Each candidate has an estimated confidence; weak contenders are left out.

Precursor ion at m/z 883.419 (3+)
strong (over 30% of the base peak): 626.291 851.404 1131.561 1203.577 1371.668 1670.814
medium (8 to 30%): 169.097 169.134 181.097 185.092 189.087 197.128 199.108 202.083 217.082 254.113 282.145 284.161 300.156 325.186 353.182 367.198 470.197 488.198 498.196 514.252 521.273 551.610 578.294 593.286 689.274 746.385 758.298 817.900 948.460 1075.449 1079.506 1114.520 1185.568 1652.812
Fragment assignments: 498.20 -> b(5) | 626.29 -> b(6) | 851.40 -> b(9) | 948.46 -> b(10) | 1203.58 -> b(13) | 1371.67 -> b(15) | 1670.81 -> b(18) | 514.25 -> b(11)-H2O 2+ | 1185.57 -> b(13)-H2O | 593.29 -> b(13)-H2O 2+ | 1652.81 -> b(18)-H2O | 470.20 -> a(5) | 169.10 -> int AP | 181.10 -> int PT-H2O | 185.09 -> int PS | 189.09 -> int SE-CO | 199.11 -> int PT | 202.08 -> int SN | 217.08 -> int SE | 282.15 -> int PPS | 300.16 -> int PTT | 353.18 -> int APPS | 367.20 -> int PAPT | 488.20 -> int PSSSE | 521.27 -> int PPSAPA
Best candidate: TGSDHKPGAPPSAPAPTTPSSSESNSAL
Assignment confidence: 0.90
PTMs: none
Molecular formula: C110H174N32O44
Stretches of unproven order: T1-H5, P7-A9, P11-A13, P14-A15, P16-T18, P19-L28

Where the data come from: The specimen is from Caenorhabditis elegans. Conditions of this sample: strain: syp-4::ha(ie29); gfp::cosa-1(meIs8); genotype: HA-tagged SYP-4, GFP-tagged COSA-1; material: meiotic nuclei from germline; time: young adult (48 hours after L1); medium: peptone-enriched nematode growth medium with E. coli OP50; treatment: bait: anti-HA antibody (SYP-4::HA); extract: anti-HA immunoprecipitation, in-gel digestion. The protease here was chymotrypsin.